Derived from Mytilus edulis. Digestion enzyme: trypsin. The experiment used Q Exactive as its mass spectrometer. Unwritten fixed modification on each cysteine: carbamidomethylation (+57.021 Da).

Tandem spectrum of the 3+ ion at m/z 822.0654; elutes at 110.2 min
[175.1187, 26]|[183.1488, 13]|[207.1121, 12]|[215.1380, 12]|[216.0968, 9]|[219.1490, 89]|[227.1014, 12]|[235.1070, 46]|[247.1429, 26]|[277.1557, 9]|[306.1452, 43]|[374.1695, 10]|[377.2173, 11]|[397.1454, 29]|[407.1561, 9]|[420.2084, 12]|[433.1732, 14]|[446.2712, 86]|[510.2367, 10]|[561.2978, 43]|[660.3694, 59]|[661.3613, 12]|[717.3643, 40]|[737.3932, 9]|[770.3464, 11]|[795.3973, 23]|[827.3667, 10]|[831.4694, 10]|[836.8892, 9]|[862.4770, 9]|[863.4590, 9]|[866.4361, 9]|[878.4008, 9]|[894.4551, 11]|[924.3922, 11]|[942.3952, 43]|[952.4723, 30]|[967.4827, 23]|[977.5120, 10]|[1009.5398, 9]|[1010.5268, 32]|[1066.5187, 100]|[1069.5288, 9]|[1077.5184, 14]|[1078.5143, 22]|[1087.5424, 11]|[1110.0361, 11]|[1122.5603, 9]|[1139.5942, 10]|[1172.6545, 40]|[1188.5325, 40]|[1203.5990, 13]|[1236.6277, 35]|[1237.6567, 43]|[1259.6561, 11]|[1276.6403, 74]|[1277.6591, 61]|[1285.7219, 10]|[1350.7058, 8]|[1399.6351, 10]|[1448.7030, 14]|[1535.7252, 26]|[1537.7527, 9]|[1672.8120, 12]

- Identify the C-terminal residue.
  Arginine, symbol R.

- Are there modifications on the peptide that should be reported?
  Yes. Modification list: oxidation on M6.

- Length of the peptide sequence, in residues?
  22 residues long.

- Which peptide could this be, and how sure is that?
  {"FVDGLM(+15.99)IHSGDPINEYVDTAVR": "99%"}

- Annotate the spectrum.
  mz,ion
1066.5187,y9
219.1490,a2
446.2712,y4
1276.6403,y11
660.3694,y6
561.2978,y5
1188.5325,b11
952.4723,y8
397.1454,HSGD internal
247.1429,b2
1535.7252,y14
175.1187,y1
1448.7030,y13
433.1732,DGLM(+15.99) internal
1672.8120,y15
836.8892,y15^2
407.1561,NEY internal

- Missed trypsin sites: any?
  No.

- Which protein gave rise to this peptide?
  40S ribosomal protein S3 (MEDL_56750, A0A8S3UUA7), residues 152 to 173.